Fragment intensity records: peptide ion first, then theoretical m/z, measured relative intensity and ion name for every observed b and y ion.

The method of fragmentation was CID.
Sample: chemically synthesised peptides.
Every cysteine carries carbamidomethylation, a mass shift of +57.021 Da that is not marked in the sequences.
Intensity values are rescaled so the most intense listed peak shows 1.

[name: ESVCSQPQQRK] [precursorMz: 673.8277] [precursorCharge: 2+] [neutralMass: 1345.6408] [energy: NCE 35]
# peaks
1200.543(0.02) b10
1031.505(0.15) y8
871.474(0.11) y7
784.442(0.05) y6
691.272(0.08) b6
656.384(1.00) y5
609.306(0.23) y10²⁺
600.775(0.09) b10²⁺
565.790(0.22) y9²⁺
559.331(0.09) y4
516.256(0.16) y8²⁺
436.241(0.03) y7²⁺
431.272(0.06) y3
316.150(0.04) b3
303.214(0.01) y2

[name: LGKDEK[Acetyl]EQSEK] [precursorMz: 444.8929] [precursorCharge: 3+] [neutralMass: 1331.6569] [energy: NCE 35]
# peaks
713.383(0.02) b6
620.289(0.10) y5
610.294(1.00) y10²⁺
593.783(0.02) b10²⁺
581.783(0.07) y9²⁺
543.277(0.03) b5
491.246(0.08) y4
485.746(0.02) b8²⁺
460.222(0.01) y7²⁺
421.716(0.06) b7²⁺
414.235(0.03) b4
395.701(0.03) y6²⁺
363.187(0.06) y3
357.195(0.05) b6²⁺
171.113(0.01) b2
147.113(0.01) y1

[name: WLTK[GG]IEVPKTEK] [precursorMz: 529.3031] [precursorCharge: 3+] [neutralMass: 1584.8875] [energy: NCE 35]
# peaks
984.551(0.02) b7
943.546(0.02) y8
885.483(0.04) b6
830.462(0.04) y7
720.398(0.07) b11²⁺
701.419(0.09) y6
700.411(0.22) y11²⁺
655.877(0.02) b10²⁺
643.869(1.00) y10²⁺
643.356(0.01) b4
605.353(0.01) b9²⁺
602.351(0.20) y5
593.346(0.06) y9²⁺
505.298(0.04) y4
492.779(0.16) b7²⁺
472.277(0.14) y8²⁺
443.245(0.03) b6²⁺
415.735(0.04) y7²⁺
401.218(0.04) b3
377.203(0.03) y3
351.213(0.14) y6²⁺
301.679(0.08) y5²⁺
300.171(0.07) b2

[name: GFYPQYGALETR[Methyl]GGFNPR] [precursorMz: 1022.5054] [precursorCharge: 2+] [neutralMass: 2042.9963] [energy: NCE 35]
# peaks
1869.892(0.10) b17
1772.839(0.35) b16
1676.850(0.06) y15
1658.796(0.12) b15
1579.798(0.02) y14
1511.728(0.05) b14
1454.706(0.07) b13
1451.739(0.03) y13
1397.685(0.31) b12
1288.676(0.10) y12
1231.654(0.03) y11
1227.568(0.04) b11
1160.617(0.04) y10
1126.520(0.21) b10
1047.533(0.04) y9
997.478(0.13) b9
993.995(0.41) y17²⁺
935.450(0.03) b17²⁺
920.460(0.23) y16²⁺
918.490(1.00) y8
886.923(0.14) b16²⁺
884.394(0.09) b8
838.929(0.74) y15²⁺
829.902(0.04) b15²⁺
817.443(0.07) y7
813.357(0.06) b7
790.402(0.03) y14²⁺
756.335(0.11) b6
727.857(0.06) b13²⁺
726.373(0.10) y13²⁺
699.346(0.03) b12²⁺
647.326(0.86) y6
644.841(0.10) y12²⁺
616.331(0.08) y11²⁺
593.272(0.08) b5
590.305(0.17) y5
580.812(0.03) y10²⁺
533.283(0.04) y4
524.270(0.09) y9²⁺
386.215(0.05) y3
368.160(0.06) b3

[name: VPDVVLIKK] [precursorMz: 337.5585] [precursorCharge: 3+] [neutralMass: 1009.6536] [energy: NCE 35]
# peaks
510.292(0.02) b5
501.376(0.02) y4
456.300(1.00) y8²⁺
411.224(0.02) b4
407.773(0.12) y7²⁺
388.292(0.02) y3
251.192(0.02) y4²⁺
197.128(0.01) b2

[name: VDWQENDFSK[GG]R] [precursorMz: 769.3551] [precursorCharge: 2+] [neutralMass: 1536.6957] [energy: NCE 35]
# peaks
1363.591(0.04) b10
1323.608(0.02) y9
1137.528(0.13) y8
1121.453(0.04) b9
1034.421(0.05) b8
1009.470(0.48) y7
887.353(0.08) b7
880.427(0.37) y6
719.821(0.14) y10²⁺
682.299(0.02) b10²⁺
662.307(1.00) y9²⁺
658.283(0.12) b5
651.357(0.33) y4
569.268(0.06) y8²⁺
529.241(0.05) b4
505.239(0.03) y7²⁺
504.289(0.25) y3
440.717(0.01) y6²⁺
417.257(0.11) y2
401.182(0.06) b3